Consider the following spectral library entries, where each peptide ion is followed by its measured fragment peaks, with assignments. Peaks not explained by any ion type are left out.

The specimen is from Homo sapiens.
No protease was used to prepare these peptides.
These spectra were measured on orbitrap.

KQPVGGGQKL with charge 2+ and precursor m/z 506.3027
755.44=1.000 "y8"
84.08=0.615 "immonium K-17"
240.14=0.460 "b2-17"
239.15=0.438 "b2-18"
559.32=0.281 "y6"
70.06=0.253 "immonium P"
257.16=0.205 "b2"
624.35=0.192 "b7"
496.26=0.165 "internal PVGGGQ"
101.07=0.150 "immonium Q"
86.10=0.113 "immonium L/I"
84.05=0.105 "immonium Q-17"
260.20=0.099 "y2"
658.40=0.085 "y7"
378.22=0.079 "y8^2"
300.13=0.067 "internal GGGQ"
197.13=0.066 "internal PV"
497.78=0.058 "p-17^2"
101.11=0.056 "a1"
752.41=0.043 "b8"
502.30=0.040 "y5"
169.13=0.039 "internal PV-28"
Confidence in the match: 99%

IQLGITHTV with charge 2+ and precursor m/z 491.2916
86.10=1.000 "immonium L/I"
242.15=0.236 "b2"
72.08=0.103 "immonium V"
225.12=0.100 "b2-17"
338.18=0.095 "y3-18"
356.19=0.095 "y3"
239.11=0.094 "internal TH"
740.43=0.092 "y7"
627.35=0.084 "y6"
110.07=0.079 "immonium H"
439.23=0.076 "y4-18"
722.42=0.067 "y7-18"
457.24=0.063 "y4"
868.48=0.049 "y8"
609.34=0.048 "y6-18"
425.74=0.048 "y8-18^2"
214.16=0.041 "a2"
84.05=0.034 "immonium Q-17"
197.13=0.032 "internal IT-18"
409.22=0.031 "internal GITH"
340.16=0.020 "internal THT"
482.28=0.020 "p-18^2"
101.07=0.019 "immonium Q"
118.09=0.018 "y1"
74.06=0.018 "immonium T"
211.12=0.014 "internal TH-28"
215.14=0.013 "internal IT"
570.32=0.013 "y5"
Confidence in the match: 99%